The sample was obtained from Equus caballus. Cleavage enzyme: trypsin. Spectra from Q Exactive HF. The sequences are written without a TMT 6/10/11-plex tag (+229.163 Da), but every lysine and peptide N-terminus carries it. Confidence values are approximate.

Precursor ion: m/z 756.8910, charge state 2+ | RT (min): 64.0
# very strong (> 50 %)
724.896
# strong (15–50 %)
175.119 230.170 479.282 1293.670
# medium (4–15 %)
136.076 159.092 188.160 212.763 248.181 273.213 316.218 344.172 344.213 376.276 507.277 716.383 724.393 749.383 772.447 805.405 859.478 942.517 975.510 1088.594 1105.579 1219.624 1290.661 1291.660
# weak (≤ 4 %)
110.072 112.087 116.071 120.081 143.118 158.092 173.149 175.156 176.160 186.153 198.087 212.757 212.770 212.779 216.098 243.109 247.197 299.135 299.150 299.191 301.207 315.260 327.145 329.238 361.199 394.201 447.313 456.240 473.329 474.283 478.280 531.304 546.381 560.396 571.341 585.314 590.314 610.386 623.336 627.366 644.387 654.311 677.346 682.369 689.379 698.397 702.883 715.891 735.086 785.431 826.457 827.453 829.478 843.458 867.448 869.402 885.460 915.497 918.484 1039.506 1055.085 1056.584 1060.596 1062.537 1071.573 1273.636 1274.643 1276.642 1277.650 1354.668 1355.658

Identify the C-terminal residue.
Residue: arginine (R).

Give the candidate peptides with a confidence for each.
NYM(ox)SQLGIWR [99%]

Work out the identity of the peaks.
  724.90 prec-CH4SO++
  230.17 whole tag
  479.28 a2+
  175.12 y1+
  975.51 b7-CH4SO+
  344.21 b1+
  159.09 imm. W
  344.17 y2-NH3+
  316.22 a1+
  1105.58 y9-CH4SO+
  805.41 b5-CH4SO+
  942.52 y8-CH4SO+
  507.28 b2+
  859.48 y7+
  1088.59 b8-CH4SO+
  772.45 y6+
  136.08 imm. Y
  158.09 y1-NH3+
  918.48 b6-CH4SO+
  531.30 y4+
  1039.51 b7+
  590.31 b3-CH4SO+
  361.20 y2+
  112.09 imm. R-NH3
  654.31 b3+
  644.39 y5+
  869.40 b5+
  677.35 b4-CH4SO+
  627.37 y5-NH3+
  474.28 y3+